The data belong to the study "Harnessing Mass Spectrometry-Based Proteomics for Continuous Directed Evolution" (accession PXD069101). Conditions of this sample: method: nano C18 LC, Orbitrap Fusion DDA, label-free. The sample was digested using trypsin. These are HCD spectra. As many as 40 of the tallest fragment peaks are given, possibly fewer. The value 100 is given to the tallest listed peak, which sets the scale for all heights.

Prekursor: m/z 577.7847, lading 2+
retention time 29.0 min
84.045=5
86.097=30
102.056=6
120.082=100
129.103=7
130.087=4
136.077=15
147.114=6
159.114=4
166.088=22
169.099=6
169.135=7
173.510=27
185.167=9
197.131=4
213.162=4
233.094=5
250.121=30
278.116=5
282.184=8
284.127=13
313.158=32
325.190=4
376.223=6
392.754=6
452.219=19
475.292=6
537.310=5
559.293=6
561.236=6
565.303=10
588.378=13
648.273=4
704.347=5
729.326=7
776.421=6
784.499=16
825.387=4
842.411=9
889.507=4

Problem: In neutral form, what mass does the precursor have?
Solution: Subtract 1.00728 from the m/z and multiply the result by 2: 1153.555 Da.

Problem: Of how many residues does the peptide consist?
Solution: A total of 10 residues.

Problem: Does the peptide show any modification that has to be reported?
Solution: No.

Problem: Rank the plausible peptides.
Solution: NYPDAPAIFF
ID confidence: 0.99

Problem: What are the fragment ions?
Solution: [(166.09, "y1"), (313.16, "y2"), (278.12, "b2"), (561.24, "b5"), (729.33, "b7"), (842.41, "b8"), (825.39, "b8-17"), (250.12, "a2"), (169.10, "internal AP"), (282.18, "internal PAI"), (284.13, "internal PDA"), (452.22, "internal PDAPA"), (565.30, "internal PDAPAI"), (86.10, "L/I immonium"), (120.08, "F immonium"), (136.08, "Y immonium")]

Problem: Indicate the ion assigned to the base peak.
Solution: The peak at m/z 120.082 is the ion F immonium, which here means the immonium ion of phenylalanine.

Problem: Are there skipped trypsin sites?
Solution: Zero.

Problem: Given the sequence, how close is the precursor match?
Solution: Since the calculated m/z is 577.7795, the error works out to +9.0 ppm.

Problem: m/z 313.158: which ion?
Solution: m/z 313.158: y2, the last 2 residues (FF), charge 1+.